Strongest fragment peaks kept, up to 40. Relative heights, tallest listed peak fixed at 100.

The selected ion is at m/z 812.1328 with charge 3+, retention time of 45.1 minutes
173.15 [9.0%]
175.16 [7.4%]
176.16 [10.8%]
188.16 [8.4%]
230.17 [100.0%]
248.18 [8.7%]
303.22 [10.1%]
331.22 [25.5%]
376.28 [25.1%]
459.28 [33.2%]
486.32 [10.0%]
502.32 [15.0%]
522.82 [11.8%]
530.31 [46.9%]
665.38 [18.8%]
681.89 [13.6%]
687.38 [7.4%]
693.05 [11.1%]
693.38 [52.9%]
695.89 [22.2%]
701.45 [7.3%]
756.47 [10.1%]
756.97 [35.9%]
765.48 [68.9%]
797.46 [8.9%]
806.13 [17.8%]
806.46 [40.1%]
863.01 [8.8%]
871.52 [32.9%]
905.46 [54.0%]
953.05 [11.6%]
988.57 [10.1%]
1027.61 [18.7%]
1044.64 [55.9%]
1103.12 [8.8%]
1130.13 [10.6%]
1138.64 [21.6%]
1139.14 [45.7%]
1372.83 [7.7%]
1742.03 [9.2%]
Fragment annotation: y1 +K(+229.16) (376.28); y8 (1044.64); y8^2 (522.82); y9^2 +K(+229.16) (701.45); y10^2 +Q (765.48); y12 +PD (1742.03); y12^2 (871.52); y13^2 +Y (953.05); y14^2 +A (988.57); b1 +(+229.16)-T (331.22); b2 +Q (459.28); b3 +A (530.31); b4 +Y (693.38); b6 +PD (905.46); b8^2 +QK(+229.16) (695.89); y8-NH3 (1027.61); y10-H2O^2 (756.47); y10-NH3^2 (756.97); y12-NH3^2 (863.01); b8-NH3^2 (687.38); a1 (303.22); a3 (502.32); a4 (665.38); precursor-H2O^3 (806.13); precursor-NH3^3 (806.46); internal QK(+229.16) (486.32); cleaved tag (230.17)
Hits:
  (+229.16)-TQAYPDQK(+229.16)PGTSGLRK(+229.16), probability 0.99
Elemental formula: C99[13C]12H183N26[15N]3O31
Monoisotopic mass: 2433.3948 Da
Error: -7.5 ppm
Intensity explained: 82%
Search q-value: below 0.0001
Protein match: Phosphoglucomutase-1 (PGM1, F6X8Q2)
Position in protein: 9-24
Precursor neutral mass: 2433.377 Da
Order not fixed by the main ion series: P5-D6, P9-R15

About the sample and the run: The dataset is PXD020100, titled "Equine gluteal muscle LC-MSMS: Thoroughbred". Taxon: Equus caballus. The study asks which muscle proteins and pathways underlie susceptibility to recurrent exertional rhabdomyolysis in Thoroughbred racehorses. Gluteus medius biopsies from race-trained mares taken after exercise were compared between healthy controls and RER-susceptible horses (between episodes) by TMT-labelled quantitative proteomics; dantrolene-treated susceptible horses were studied by RNA-seq. The single deposited run is a merged TMT11 multiplex containing all samples. Conditions of this sample: strain: Thoroughbred; material: gluteus medius muscle; mixed groups: 5 RER-susceptible and 5 control horses in one TMT11 multiplex. The digesting enzyme was trypsin. Note that the instrument was Q Exactive HF.